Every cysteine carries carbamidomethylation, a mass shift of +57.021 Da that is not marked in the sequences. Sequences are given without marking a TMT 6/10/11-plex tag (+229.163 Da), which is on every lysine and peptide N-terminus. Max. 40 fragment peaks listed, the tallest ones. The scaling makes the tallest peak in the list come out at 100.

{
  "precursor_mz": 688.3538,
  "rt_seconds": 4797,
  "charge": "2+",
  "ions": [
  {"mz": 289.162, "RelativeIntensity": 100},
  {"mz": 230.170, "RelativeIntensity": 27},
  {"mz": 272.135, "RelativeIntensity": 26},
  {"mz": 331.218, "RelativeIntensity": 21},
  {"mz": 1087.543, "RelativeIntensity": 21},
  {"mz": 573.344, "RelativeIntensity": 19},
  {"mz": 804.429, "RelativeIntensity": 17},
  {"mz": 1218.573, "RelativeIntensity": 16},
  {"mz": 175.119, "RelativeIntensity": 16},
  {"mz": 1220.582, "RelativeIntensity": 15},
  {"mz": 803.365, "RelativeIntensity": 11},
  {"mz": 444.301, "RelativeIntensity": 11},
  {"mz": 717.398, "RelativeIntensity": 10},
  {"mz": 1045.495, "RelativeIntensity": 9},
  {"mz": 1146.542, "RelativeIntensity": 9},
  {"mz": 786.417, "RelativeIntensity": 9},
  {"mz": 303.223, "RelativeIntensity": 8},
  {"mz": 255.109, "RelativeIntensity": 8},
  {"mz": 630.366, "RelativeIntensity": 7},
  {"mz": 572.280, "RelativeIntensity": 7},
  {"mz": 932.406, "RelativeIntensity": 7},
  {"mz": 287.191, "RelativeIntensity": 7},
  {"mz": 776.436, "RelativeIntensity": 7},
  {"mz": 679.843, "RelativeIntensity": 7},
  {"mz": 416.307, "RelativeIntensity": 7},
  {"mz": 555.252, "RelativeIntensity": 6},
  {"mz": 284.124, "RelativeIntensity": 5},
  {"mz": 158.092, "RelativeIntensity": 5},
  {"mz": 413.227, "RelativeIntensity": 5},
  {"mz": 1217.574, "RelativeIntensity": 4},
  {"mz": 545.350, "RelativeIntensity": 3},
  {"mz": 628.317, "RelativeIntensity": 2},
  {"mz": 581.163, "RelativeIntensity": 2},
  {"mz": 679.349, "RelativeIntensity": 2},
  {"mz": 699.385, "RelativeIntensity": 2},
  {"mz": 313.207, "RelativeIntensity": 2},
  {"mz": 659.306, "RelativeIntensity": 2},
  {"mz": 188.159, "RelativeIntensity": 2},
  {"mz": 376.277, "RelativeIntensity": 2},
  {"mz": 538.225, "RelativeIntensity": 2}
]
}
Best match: TIEGSSPADNR
Estimated confidence: 0.99
Modified residues: only the fixed ones; Chemical formula: C53[13C]4H95N16[15N]O22; Intensity explained: 83%; Backbone bonds with an ion: 8 of 10
Ions assigned:
* 175.119 = y1 +R
* 289.162 = y2 +N
* 572.280 = y5 +PAD
* 659.306 = y6 +S
* 803.365 = y8 +GS
* 932.406 = y9 +E
* 1045.495 = y10 +I
* 331.218 = b1 +T
* 444.301 = b2 +I
* 573.344 = b3 +E
* 630.366 = b4 +G
* 717.398 = b5 +S
* 804.429 = b6 +S
* 1087.543 = b9 +PAD
* 158.092 = y1-NH3
* 272.135 = y2-NH3
* 555.252 = y5-NH3
* 699.385 = b5-H2O
* 786.417 = b6-H2O
* 303.223 = a1
* 416.307 = a2
* 545.350 = a3
* 776.436 = a6
* 679.349 = parent-H2O(2+)
* 679.843 = parent-NH3(2+)
* 284.124 = int PAD
* 230.170 = cleaved tag

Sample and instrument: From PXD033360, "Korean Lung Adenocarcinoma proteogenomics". The sample material stems from Homo sapiens. Sample conditions: material: lung tissue; clinical group: never-smoker lung adenocarcinoma without EGFR or ALK alteration; extract: tryptic peptides, high-pH reversed-phase fraction, global proteome; fraction: 10. The peptides result from digestion with trypsin. The instrument in this experiment was Q Exactive; ions were fragmented by HCD.